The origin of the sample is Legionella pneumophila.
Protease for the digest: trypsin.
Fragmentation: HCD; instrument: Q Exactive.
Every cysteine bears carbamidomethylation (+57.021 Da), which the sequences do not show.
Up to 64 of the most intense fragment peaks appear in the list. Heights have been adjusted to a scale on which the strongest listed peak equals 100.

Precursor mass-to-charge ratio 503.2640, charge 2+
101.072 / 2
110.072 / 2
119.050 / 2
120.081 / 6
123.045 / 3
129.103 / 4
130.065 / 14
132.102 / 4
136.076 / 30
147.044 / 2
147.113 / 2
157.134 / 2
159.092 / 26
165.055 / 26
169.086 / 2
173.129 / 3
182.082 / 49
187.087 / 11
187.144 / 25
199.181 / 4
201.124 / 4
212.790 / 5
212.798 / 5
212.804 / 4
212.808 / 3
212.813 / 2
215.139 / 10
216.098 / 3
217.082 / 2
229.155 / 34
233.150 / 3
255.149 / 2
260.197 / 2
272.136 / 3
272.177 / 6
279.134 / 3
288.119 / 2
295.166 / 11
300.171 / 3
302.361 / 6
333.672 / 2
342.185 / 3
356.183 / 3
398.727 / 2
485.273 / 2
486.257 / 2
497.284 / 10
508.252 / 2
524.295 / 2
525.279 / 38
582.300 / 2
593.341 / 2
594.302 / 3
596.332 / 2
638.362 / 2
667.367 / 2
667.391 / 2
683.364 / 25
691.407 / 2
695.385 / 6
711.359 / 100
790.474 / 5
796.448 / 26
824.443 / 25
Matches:
1) DRGPVWIY 0.90
Precursor mass error: +5.4 ppm; Share of listed intensity explained: 60%; Bond coverage: 4 of 7; Observed mass: 1004.513 Da; Specificity: one end was not made by the enzyme
Interpreted peaks:
y1	182.082
y2	295.166
b2	272.136
b5	525.279
b6	711.359
b6++	356.183
b7	824.443
b5-NH3	508.252
a5	497.284
a6	683.364
a7	796.448
internal WI-CO	272.177
internal WI	300.171
imm(Y)	136.076
imm(W)	159.092